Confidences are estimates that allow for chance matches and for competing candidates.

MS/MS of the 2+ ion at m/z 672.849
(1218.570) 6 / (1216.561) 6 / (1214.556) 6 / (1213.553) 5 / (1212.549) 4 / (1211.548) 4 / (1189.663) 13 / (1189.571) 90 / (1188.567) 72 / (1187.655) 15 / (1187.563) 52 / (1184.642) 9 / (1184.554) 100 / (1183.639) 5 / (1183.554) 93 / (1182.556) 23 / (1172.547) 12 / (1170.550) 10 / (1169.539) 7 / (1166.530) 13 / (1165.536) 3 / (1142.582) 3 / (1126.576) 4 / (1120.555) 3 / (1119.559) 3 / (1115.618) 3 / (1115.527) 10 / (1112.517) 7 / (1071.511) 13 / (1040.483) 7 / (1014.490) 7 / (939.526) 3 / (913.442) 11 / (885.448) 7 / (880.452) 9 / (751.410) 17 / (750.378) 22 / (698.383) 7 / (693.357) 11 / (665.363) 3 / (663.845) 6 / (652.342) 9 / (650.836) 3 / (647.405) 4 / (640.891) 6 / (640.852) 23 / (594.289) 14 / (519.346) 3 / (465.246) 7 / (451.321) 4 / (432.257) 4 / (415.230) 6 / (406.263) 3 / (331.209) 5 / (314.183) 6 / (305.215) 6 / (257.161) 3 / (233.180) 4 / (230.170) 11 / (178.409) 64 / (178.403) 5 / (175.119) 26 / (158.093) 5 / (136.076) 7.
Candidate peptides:
- (tmtpro)-C(cam)EVGYTGVR 99%
Mods: a TMTpro tag on the N-terminus and carbamidomethylation on C1; Monoisotopic mass: 1343.6828 Da; Bonds covered: 8 of 8; Protein's organism: Homo sapiens
Assigned peaks: 136.08 -> imm(Y), 158.09 -> y1-NH3, 175.12 -> y1, 257.16 -> y2-NH3, 305.22 -> tag ion, 314.18 -> y3-NH3, 331.21 -> y3, 415.23 -> y4-NH3, 432.26 -> y4, 465.25 -> b1, 594.29 -> b2, 652.34 -> y6, 663.85 -> parent-H2O++, 665.36 -> a3, 693.36 -> b3, 750.38 -> b4, 751.41 -> y7, 880.45 -> y8, 885.45 -> a5, 913.44 -> b5, 1014.49 -> b6, 1071.51 -> b7

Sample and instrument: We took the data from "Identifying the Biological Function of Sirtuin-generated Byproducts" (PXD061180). organism=Homo sapiens. The sample: strain: HCT116; material: cell lysate; extract: soluble fraction after 48-58 °C heat gradient; multiplexed treatments: water control, O-acetyl-ADP-ribose, ADP-ribose, nicotinamide, NAD, AMP (1 mM each). Protease used: trypsin. Fragment spectra were generated by HCD and measured on Orbitrap Fusion Lumos.